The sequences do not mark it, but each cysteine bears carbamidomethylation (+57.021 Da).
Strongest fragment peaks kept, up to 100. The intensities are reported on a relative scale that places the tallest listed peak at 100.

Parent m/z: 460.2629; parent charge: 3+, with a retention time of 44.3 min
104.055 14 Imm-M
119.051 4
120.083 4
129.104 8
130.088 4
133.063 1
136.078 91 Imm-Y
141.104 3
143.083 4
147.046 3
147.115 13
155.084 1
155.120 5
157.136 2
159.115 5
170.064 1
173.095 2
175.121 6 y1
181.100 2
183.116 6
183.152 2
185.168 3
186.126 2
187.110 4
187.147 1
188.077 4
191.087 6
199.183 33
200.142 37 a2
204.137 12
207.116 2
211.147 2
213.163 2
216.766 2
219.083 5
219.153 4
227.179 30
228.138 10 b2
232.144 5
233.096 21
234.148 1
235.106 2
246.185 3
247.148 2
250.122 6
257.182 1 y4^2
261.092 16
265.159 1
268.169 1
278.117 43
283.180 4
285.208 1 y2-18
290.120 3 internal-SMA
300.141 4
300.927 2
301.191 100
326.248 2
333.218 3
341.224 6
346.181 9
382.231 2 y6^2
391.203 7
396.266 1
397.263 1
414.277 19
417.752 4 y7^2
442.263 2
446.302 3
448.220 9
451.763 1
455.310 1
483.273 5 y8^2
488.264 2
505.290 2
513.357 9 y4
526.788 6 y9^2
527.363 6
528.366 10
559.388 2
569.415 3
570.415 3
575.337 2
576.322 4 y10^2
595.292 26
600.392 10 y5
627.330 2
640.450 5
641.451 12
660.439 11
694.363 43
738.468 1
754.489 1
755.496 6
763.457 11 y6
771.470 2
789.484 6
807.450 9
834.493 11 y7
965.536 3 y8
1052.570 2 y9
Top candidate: NIVSMAYSPLKR, probability 0.99
Mods: none; Monoisotopic mass: 1377.7439 Da; Mass error: +16.7 ppm; Cleavages seen: 8 of 11; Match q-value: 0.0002; Observed mass: 1377.767 Da; Order not shown by the fragments: N1-I2, P9-K11
Probable second peptide in the scan: YNIIIPGK (2+, m/z 459.28): y1 147.115, y2 204.137, b2 278.117, y3 301.191, b3 391.203, y4 414.277, y5 527.363, y6 640.450, y7 754.489

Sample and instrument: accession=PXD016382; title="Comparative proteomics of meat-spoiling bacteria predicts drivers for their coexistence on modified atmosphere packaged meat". Sample conditions: material: bacterial cells; medium: meat simulation medium; time: exponential growth phase. Digestion enzyme: trypsin. MS2 spectra: HCD, acquired on Q Exactive HF-X.